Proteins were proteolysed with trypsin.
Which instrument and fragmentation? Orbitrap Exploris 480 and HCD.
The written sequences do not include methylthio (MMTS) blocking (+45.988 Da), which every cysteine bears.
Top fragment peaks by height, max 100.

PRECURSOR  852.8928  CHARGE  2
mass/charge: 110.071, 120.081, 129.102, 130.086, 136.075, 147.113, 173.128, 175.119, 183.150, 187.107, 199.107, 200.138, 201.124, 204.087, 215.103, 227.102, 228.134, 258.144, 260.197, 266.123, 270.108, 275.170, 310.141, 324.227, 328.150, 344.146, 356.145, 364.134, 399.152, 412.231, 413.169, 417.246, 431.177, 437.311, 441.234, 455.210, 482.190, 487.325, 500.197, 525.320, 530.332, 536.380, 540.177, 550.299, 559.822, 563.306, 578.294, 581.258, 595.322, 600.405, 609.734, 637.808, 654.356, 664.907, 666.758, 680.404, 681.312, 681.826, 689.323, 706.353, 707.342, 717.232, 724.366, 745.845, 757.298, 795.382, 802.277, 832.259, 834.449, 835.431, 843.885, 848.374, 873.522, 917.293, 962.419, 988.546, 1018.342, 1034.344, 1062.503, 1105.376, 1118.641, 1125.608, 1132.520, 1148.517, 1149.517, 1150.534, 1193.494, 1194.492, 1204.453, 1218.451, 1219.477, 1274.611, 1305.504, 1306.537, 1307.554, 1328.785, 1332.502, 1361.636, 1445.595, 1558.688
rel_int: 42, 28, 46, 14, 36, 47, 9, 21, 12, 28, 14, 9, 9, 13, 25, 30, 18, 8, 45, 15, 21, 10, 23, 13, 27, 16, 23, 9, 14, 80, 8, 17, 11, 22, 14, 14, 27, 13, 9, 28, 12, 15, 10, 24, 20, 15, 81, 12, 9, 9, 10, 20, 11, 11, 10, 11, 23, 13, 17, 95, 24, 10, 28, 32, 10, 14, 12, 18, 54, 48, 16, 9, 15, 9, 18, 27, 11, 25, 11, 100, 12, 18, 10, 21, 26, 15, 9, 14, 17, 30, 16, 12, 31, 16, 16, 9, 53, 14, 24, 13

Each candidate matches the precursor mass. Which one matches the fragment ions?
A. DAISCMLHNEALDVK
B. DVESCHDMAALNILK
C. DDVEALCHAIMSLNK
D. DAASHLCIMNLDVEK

B fits best. Series b and y, matched ions: 3 for A, 26 for B, 4 for C and 3 for D.

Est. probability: 99%
Peak annotations: 110.07 [H immonium]; 129.10 [y1-H2O]; 130.09 [y1-NH3]; 147.11 [y1]; 187.11 [a2]; 215.10 [b2]; 260.20 [y2]; 344.15 [b3]; 413.17 [b4-H2O]; 431.18 [b4]; 487.33 [y4]; 563.31 [y10(2+)]; 600.41 [y5]; 609.73 [b11(2+)]; 637.81 [y11(2+)]; 666.76 [b12(2+)]; 717.23 [b6]; 745.85 [y13(2+)]; 795.38 [y14(2+)]; 832.26 [b7]; 843.89 [prec-H2O(2+)]; 873.52 [y8]; 988.55 [y9]; 1034.34 [b9]; 1105.38 [b10]; 1125.61 [y10]; 1218.45 [b11]; 1274.61 [y11]; 1332.50 [b12]; 1361.64 [y12]; 1445.60 [b13]; 1558.69 [b14]